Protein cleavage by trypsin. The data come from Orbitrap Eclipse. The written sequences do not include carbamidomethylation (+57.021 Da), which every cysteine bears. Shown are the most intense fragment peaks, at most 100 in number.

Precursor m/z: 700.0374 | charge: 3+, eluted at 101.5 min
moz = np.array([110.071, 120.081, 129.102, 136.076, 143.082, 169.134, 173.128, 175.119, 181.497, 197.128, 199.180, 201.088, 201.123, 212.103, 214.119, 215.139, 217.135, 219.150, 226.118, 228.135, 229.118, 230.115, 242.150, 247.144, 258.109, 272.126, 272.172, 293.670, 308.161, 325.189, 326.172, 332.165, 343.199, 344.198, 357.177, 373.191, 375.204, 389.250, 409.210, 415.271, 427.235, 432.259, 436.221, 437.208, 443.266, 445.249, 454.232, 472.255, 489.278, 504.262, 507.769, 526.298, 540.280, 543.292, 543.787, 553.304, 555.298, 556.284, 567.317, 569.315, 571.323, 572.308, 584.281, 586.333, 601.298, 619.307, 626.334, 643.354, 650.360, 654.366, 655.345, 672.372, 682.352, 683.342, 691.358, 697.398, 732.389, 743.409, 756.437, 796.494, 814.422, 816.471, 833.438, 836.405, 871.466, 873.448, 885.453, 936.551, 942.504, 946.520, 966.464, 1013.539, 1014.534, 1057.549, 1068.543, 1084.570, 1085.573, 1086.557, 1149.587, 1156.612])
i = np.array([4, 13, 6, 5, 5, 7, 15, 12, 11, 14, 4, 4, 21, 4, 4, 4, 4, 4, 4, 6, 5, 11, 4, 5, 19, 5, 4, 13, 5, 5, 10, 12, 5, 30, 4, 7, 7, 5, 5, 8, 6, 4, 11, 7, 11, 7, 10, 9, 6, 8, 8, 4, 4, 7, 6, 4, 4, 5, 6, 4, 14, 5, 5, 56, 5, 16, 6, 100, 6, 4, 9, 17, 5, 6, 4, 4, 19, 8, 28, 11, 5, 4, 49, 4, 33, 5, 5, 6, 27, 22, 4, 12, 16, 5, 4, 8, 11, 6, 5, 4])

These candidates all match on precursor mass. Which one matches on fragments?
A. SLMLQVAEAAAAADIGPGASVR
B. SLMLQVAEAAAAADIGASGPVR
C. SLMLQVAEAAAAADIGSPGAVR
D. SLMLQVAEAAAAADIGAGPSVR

A, namely SLMLQVAEAAAAADIGPGASVR. Compare the matched b and y ions: 19 for A, 17 for B, 17 for C and 17 for D.

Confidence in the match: 99%
Peaks accounted for:
143.08,AA internal
173.13,a2
175.12,y1
201.09,AE internal
201.12,b2
212.10,GPG internal
214.12,AAA internal
226.12,PGA internal
228.14,QV internal
229.12,DI internal
242.15,LQ internal
258.11,AAD internal
272.13,AEA internal
293.67,y6²⁺
325.19,IGPG internal
332.17,b3
344.20,y3-NH3
357.18,ADIG internal
373.19,MLQ internal
427.24,b4-H2O
432.26,y4
445.25,b4
472.26,y5-NH3
489.28,y5
555.30,b5-H2O
556.28,b5-NH3
569.32,y6-NH3
586.33,y6
626.33,y7-NH3
643.35,y7
654.37,b6-H2O
655.35,b6-NH3
672.37,b6
743.41,b7
756.44,y8
871.47,y9
942.50,y10
1013.54,y11
1014.53,b10
1068.54,b11-NH3
1084.57,y12
1085.57,b11
1156.61,b12